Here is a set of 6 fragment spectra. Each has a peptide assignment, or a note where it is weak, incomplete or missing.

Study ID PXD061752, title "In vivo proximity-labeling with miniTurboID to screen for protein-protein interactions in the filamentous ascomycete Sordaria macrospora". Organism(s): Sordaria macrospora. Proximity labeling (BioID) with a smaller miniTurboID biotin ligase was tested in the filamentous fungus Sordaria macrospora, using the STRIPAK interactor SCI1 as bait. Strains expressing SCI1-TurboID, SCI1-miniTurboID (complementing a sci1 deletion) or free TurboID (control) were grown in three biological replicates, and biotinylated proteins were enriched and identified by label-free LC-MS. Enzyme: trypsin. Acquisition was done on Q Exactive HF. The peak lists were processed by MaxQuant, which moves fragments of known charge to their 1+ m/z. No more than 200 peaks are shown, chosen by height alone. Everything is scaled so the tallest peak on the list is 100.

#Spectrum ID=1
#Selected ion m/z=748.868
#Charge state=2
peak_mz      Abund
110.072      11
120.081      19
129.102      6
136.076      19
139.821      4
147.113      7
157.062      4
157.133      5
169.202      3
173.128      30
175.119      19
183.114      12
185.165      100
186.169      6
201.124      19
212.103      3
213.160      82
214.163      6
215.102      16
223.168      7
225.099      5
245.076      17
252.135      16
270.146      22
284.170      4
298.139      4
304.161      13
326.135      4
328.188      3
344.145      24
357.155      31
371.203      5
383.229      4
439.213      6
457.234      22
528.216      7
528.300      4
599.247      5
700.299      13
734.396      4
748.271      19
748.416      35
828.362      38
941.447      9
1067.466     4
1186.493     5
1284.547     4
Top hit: VLVDELGATAGNHSN 99%
Marked peaks:
110.072  imm. H
185.165  a2
186.169  a2 M+1
213.160  b2
214.163  b2 M+1
215.102  internal VD
225.099  internal HS
245.076  internal DE
326.135  internal VDE-H2O
328.188  internal LVD
344.145  internal VDE
357.155  y3
528.216  y5
599.247  y6
700.299  y7
828.362  y9
941.447  y10

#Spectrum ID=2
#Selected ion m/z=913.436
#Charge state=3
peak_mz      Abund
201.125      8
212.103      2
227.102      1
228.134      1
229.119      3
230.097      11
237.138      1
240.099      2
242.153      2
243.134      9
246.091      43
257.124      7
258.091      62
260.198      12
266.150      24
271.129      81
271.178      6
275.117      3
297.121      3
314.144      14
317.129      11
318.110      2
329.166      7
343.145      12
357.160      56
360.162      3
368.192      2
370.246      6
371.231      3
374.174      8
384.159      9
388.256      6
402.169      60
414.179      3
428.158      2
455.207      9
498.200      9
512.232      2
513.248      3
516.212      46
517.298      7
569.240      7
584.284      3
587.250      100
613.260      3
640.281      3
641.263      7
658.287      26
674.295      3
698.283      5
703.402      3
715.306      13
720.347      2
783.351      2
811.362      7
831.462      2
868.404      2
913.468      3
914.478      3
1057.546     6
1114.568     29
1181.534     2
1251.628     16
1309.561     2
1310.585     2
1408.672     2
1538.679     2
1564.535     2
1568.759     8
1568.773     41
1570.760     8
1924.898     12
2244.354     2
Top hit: [+27.9949]-EIMNAAGVPC[+57.0215]VPGYHGPEQSVEQLK 90%
Marked peaks:
201.125  internal VE-CO
227.102  internal PE
228.134  internal AGV
229.119  internal VE
230.097  internal PC[+57.0215]-CO
243.134  a2
246.091  internal MN
257.124  internal NAA
258.091  internal PC[+57.0215]
260.198  y2
271.129  b2
314.144  internal NAAG
317.129  internal MNA
357.160  internal VPC[+57.0215]
370.246  y3-H2O
371.231  y3-NH3
374.174  a3
384.159  b3-H2O
388.256  y3
402.169  b3
414.179  internal GVPC[+57.0215]
455.207  internal PGYH
498.200  b4-H2O
516.212  b4
517.298  y4
569.240  b5-H2O
587.250  b5
640.281  b6-H2O
641.263  b6-NH3
658.287  b6
674.295  internal PC[+57.0215]VPGY
698.283  b7-NH3
703.402  y6
715.306  b7
831.462  y7
1057.546  y9
1114.568  y10
1251.628  y11
1568.773  y14
1924.898  y17

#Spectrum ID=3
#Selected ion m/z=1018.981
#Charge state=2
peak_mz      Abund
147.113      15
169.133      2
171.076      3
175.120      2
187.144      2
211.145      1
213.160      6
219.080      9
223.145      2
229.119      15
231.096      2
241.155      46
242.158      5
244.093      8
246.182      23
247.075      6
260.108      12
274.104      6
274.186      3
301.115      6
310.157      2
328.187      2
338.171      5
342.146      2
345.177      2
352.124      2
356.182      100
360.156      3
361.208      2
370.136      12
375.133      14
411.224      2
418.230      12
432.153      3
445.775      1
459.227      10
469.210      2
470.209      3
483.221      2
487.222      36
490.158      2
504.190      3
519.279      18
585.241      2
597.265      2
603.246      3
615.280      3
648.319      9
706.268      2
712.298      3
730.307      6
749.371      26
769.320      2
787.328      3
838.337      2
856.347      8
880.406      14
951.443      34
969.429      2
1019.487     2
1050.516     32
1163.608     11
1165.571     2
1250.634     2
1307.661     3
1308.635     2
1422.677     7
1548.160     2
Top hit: [+27.9949]-VLDMQDGSIVAMTETGDVK 85%
Marked peaks:
147.113  y1
213.160  a2
219.080  internal DM-CO
223.145  b2-H2O
229.119  internal LD
231.096  internal TE
241.155  b2
242.158  b2 M+1
244.093  internal QD
246.182  y2
247.075  internal DM
260.108  internal MQ
274.104  internal TGD
301.115  internal QDG
328.187  a3
338.171  b3-H2O
356.182  b3
361.208  y3
375.133  internal DMQ
418.230  y4
432.153  internal MQDG
459.227  a4
469.210  b4-H2O
487.222  b4
490.158  internal DMQD
519.279  y5
597.265  b5-H2O
615.280  b5
648.319  y6
712.298  b6-H2O
730.307  b6
749.371  y7
769.320  b7-H2O
787.328  b7
856.347  b8-H2O
880.406  y8
951.443  y9
969.429  b9-H2O
1050.516  y10
1163.608  y11
1250.634  y12
1307.661  y13
1422.677  y14

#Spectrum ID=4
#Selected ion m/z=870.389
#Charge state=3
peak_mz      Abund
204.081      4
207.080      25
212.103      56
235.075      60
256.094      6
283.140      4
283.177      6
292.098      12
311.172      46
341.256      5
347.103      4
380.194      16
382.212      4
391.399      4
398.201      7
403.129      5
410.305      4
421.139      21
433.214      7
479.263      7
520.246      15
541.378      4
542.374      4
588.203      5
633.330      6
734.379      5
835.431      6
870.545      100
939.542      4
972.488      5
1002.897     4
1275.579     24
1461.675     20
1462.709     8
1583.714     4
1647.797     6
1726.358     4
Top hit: M[+15.9949]SGEC[+57.0215]APNVSVSVSTS[+27.9949]HTTISGGGSR 15% / M[+15.9949]SGEC[+57.0215]APNVSVSVS[+27.9949]TSHTTISGGGSR 15% / M[+15.9949]SGEC[+57.0215]APNVSVSVST[+27.9949]SHTTISGGGSR 10%
The peaks do not settle the modification site.
Marked peaks (first sequence):
207.080  a2
212.103  internal PN
235.075  b2
283.140  internal APN
292.098  b3
311.172  internal PNV
347.103  internal GEC[+57.0215]
398.201  internal PNVS
403.129  b4-H2O
421.139  b4
433.214  y5
520.246  y6
633.330  y7
734.379  y8
835.431  y9
972.488  y10
1275.579  y13
1461.675  y15
1647.797  y17

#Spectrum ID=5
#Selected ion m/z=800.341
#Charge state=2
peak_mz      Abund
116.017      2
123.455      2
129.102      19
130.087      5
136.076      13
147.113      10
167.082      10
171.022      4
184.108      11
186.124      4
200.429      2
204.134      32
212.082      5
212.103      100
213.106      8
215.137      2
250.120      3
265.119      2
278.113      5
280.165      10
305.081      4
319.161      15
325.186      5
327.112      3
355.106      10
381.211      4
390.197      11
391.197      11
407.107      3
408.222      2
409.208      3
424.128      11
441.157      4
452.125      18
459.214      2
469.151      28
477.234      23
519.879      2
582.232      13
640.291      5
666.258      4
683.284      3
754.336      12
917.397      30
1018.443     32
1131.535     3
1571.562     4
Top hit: C[+57.0215]N[-17.0265]PNLTYNYSADGK 50% / C[+57.0215]NPN[-17.0265]LTYNYSADGK 25%
The peaks do not settle the modification site.
Marked peaks (first sequence):
129.102  y1-H2O
130.087  y1-NH3
136.076  imm. Y
147.113  y1
184.108  internal PN-CO
186.124  y2-H2O
204.134  y2
212.103  internal PN
213.106  internal PN M+1
215.137  internal LT
250.120  internal YN-CO
265.119  internal TY
278.113  internal YN
319.161  y3
325.186  internal PNL
327.112  a3
355.106  b3
390.197  y4
441.157  a4
452.125  b4-NH3
459.214  y5-H2O
469.151  b4
477.234  y5
582.232  b5
640.291  y6
666.258  b6-NH3
683.284  b6
754.336  y7
917.397  y8
1018.443  y9
1131.535  y10

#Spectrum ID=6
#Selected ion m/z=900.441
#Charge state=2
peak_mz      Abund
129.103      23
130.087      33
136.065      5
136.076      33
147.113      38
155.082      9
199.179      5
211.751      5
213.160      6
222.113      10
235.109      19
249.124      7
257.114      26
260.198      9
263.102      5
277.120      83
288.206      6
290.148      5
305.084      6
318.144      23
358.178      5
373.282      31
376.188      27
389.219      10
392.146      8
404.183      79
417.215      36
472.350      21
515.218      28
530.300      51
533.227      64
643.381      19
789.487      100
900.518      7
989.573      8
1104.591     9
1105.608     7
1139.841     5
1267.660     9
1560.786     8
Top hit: [+27.9949]-IDFEYDAEPGYVLIK 90%
Marked peaks:
129.103  y1-H2O
130.087  y1-NH3
136.076  imm. Y
147.113  y1
155.082  internal PG
213.160  internal VL
235.109  internal DF-CO
249.124  internal FE-CO
257.114  b2
260.198  y2
263.102  internal DF
277.120  internal FE
318.144  internal PGY
373.282  y3
376.188  a3
392.146  internal DFE
404.183  b3
417.215  internal PGYV
472.350  y4
515.218  b4-H2O
530.300  internal PGYVL
533.227  b4
643.381  internal PGYVLI
789.487  y7
989.573  y9
1104.591  y10
1267.660  y11